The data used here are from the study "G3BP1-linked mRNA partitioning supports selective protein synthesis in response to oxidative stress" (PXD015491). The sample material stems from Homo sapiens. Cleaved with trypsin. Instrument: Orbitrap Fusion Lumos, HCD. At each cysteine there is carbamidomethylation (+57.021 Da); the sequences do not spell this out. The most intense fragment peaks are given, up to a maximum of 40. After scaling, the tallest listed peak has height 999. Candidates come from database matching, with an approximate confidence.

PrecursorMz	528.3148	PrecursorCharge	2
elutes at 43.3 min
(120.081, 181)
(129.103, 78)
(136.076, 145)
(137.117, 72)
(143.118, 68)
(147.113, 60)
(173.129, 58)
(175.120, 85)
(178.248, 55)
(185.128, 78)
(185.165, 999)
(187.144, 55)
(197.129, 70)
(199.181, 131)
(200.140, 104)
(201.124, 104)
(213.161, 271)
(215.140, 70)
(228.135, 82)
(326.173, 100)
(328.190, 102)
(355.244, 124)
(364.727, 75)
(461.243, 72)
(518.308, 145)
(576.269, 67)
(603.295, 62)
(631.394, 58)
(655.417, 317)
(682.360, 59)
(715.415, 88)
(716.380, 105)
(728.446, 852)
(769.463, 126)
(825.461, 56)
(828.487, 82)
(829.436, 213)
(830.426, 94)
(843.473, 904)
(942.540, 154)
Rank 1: LVDPLYSIK[Label:13C(6)15N(2)]
Probability: 0.99
Other contenders: none close
Modified residues: a heavy SILAC label on K9; Elemental formula: C44[13C]6H82N8[15N]2O14; Explained intensity: 65%; Backbone bonds with an ion: 6 of 8; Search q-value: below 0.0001; Source protein: Glucosamine-6-phosphate deaminase 1 (GNPDA1, P46926); Species: Homo sapiens; Measured neutral mass: 1054.615 Da; Residues the ladder does not order: S7-K9
Annotated peaks:
m/z 355.244: y3
m/z 518.308: y4
m/z 631.394: y5
m/z 728.446: y6
m/z 364.727: y6(2+)
m/z 843.473: y7
m/z 942.540: y8
m/z 213.161: b2
m/z 328.190: b3
m/z 137.117: y1-18
m/z 825.461: y7-18
m/z 185.165: a2
m/z 173.129: int(SI-28)
m/z 201.124: int(SI)
m/z 326.173: int(DPL)
m/z 461.243: int(PLYS)
m/z 136.076: Y immonium